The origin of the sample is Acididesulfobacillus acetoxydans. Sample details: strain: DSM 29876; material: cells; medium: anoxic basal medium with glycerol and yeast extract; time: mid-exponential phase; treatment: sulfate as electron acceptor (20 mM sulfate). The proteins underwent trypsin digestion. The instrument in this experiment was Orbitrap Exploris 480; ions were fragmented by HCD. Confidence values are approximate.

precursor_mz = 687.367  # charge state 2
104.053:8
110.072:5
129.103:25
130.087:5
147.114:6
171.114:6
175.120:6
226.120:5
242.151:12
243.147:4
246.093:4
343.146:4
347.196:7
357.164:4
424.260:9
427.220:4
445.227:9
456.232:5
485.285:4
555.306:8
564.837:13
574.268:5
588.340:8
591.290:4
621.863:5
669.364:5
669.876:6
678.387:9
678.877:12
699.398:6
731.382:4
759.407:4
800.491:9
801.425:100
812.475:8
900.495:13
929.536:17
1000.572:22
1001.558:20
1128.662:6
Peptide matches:
1. LGAMTVPISGGNTR (confidence 90%)
Molecular formula: C57H100N18O19S
Share of listed intensity explained: 37%
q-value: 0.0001
From protein: Phenylacetate-coenzyme A ligase (DEACI_0825, A0A8S0XCR7)
Protein positions: 140-153
Species: Acididesulfobacillus acetoxydans
Measured neutral mass: 1372.719 Da
Residues whose order the peaks leave open: L1-G2, M4-T5, P7-I8, S9-T13
Labelled peaks: y1 (175.120), y6 (591.290), y8 (801.425), y9 (900.495), b2 (171.114), b3 (242.151), b5-H2O (456.232), immonium M (104.053)
Likely also present: MNKAELVAAVAEK, charge 2, m/z 687.38; its peaks: y1 (147.114), b2 (246.093), y3 (347.196), b4 (445.227), b5 (574.268), y6 (588.340), y8 (800.491), y9 (929.536), y10 (1000.572), y11 (1128.662)